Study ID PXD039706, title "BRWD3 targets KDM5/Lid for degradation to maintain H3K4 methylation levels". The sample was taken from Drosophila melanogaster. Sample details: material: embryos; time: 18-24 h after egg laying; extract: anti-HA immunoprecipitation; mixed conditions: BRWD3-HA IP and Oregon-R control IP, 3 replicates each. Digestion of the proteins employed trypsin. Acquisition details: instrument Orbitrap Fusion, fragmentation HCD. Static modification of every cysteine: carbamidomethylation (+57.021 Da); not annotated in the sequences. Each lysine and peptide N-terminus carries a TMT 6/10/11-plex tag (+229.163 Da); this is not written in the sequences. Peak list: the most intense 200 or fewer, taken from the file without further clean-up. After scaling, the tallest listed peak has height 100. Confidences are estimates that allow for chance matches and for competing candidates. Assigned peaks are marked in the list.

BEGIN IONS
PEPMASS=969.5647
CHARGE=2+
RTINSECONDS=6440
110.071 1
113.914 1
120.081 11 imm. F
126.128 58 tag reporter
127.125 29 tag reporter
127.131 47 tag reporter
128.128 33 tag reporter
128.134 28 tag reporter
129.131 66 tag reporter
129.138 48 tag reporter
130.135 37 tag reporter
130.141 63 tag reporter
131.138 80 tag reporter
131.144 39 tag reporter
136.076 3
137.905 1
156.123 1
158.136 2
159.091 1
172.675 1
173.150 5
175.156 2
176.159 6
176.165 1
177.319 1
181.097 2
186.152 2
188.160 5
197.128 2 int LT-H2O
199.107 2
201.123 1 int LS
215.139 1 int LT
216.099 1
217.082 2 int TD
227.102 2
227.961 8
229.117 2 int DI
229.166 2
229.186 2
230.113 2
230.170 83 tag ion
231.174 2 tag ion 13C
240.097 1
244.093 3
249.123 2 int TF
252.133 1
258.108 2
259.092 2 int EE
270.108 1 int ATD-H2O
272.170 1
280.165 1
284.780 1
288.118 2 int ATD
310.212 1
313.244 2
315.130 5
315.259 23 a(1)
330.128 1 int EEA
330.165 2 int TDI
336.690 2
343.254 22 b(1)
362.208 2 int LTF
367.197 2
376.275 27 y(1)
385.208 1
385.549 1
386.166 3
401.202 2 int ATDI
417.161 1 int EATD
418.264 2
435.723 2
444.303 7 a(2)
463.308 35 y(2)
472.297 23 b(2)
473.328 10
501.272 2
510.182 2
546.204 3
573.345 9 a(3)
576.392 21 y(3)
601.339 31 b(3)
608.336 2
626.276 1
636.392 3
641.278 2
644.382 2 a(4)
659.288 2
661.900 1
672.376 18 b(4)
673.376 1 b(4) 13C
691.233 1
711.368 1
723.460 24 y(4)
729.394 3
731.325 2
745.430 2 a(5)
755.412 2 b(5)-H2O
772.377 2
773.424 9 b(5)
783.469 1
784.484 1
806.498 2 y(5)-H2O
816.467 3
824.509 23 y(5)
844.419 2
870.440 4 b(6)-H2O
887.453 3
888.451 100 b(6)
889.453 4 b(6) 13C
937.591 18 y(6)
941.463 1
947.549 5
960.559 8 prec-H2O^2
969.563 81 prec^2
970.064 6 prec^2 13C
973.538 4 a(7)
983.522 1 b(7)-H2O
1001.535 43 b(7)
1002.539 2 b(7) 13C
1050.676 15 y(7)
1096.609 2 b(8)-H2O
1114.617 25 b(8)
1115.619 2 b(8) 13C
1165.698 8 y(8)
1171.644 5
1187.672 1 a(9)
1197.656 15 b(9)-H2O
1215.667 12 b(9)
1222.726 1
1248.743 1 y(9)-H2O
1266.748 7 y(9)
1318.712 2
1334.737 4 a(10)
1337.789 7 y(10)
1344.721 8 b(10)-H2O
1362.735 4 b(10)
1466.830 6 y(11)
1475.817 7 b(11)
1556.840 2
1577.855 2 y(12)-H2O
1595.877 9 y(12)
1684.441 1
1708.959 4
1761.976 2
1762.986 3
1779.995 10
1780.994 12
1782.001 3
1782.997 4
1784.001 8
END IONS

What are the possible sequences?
{"IEEATDILTFLSK": "very high, 99%"}